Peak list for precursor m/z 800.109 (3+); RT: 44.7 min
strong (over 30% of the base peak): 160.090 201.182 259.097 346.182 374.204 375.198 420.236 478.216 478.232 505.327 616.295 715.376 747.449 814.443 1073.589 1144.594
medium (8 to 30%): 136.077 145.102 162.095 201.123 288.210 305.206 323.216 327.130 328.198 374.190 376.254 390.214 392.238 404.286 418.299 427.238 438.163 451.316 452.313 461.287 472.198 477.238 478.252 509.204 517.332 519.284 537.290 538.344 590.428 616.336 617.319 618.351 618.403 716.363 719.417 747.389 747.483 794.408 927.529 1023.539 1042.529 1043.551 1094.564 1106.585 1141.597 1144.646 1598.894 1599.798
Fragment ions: 390.214 is y3; 616.295 is y5; 715.376 is y6; 814.443 is y7; 927.529 is y8; 392.238 is b1; 505.327 is b2; 618.403 is b3; 747.449 is b4; 1073.589 is b8; 1144.594 is b9; 590.428 is a3; 327.130 is int(PDGG)
Best candidate: [+304.2054]-SLIEPDGGALVDLVVPESQR
Probability correct: 0.99
Other candidates: none
Mods: an iTRAQ 8-plex tag on the N-terminus
Molecular formula: C98[13C]7H176N27[15N]O35
Theoretical neutral mass: 2397.3058 Da
Explained intensity: 29%
Bond coverage: 11 of 19
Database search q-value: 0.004
Source protein: sulfate adenylyltransferase (Ahy_A04g017428, A0A445DB21)
Species: Arachis hypogaea
Neutral mass: 2397.305 Da
Cleavage: one end was not made by the enzyme
Order not fixed by the main ion series: P5-G8, L10-D12, P16-E17, S18-R20

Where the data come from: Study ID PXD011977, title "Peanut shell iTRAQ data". The sample originates from Arachis hypogaea. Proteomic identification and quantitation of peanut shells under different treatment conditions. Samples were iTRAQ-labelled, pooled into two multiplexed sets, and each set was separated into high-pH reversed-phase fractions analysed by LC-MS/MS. Protease for the digest: trypsin. Spectra were acquired on TripleTOF 5600.